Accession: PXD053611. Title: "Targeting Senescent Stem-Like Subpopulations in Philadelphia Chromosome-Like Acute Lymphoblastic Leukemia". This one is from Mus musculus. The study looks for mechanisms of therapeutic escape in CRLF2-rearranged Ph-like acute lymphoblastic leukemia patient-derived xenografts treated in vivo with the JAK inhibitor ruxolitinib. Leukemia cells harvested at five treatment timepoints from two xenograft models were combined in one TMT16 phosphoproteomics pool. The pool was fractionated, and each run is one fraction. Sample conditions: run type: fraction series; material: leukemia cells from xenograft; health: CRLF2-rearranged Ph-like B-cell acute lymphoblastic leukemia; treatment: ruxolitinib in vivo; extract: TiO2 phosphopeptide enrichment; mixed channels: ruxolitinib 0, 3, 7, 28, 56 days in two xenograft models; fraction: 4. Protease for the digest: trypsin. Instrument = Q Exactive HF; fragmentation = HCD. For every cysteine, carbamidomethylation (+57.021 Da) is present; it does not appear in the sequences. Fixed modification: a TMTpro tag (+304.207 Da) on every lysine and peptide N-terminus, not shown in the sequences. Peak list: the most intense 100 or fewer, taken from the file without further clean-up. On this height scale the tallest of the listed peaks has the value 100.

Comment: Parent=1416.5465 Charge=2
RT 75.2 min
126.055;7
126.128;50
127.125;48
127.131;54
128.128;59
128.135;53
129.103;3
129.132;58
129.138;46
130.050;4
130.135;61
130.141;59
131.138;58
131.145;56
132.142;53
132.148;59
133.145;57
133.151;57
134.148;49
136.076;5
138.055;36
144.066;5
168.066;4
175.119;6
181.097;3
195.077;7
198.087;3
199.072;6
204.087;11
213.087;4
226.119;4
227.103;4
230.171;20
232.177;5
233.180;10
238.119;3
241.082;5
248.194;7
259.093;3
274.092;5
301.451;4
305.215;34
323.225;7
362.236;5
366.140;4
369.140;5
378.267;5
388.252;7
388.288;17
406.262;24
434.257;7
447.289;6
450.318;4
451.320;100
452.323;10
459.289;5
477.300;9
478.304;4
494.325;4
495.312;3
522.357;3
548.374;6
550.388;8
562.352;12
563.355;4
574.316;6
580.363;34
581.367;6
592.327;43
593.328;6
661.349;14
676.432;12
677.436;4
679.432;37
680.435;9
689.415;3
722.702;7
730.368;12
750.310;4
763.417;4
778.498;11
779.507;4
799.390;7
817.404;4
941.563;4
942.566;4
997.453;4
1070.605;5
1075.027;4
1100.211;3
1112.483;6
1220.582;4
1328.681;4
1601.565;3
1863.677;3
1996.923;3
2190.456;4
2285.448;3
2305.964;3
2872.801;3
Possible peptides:
* TADS(+79.97)S(+79.97)S(+79.97)S(+79.97)EDEEEYVVEK [55%]
Matched peaks: y1 = 451.320, reporter = 130.135, reporter = 130.141, reporter = 132.148, reporter = 128.128, reporter = 131.138, reporter = 129.132, reporter = 133.145, reporter = 133.151, reporter = 131.145, reporter = 127.131, reporter = 132.142, reporter = 128.135, reporter = 126.128, reporter = 134.148, reporter = 127.125, reporter = 129.138, b3 = 592.327, y3 = 679.432, y2 = 580.363, whole tag = 305.215, b1 = 406.262, b4-H3PO4 = 661.349, y2-H2O = 562.352, y4 = 778.498, y1 iso1 = 452.323, y3 iso1 = 680.435, b2 = 477.300, b3-H2O = 574.316, b3 iso1 = 593.328, y2 iso1 = 581.367, internal-EE-H2O = 241.082, b2-H2O = 459.289, a1 = 378.267, immonium Y = 136.076, y6 = 1070.605, y5 = 941.563, y8 = 1328.681, y5 iso1 = 942.566, b2 iso1 = 478.304, y2-H2O iso1 = 563.355, y4 iso1 = 779.507, internal-EE = 259.093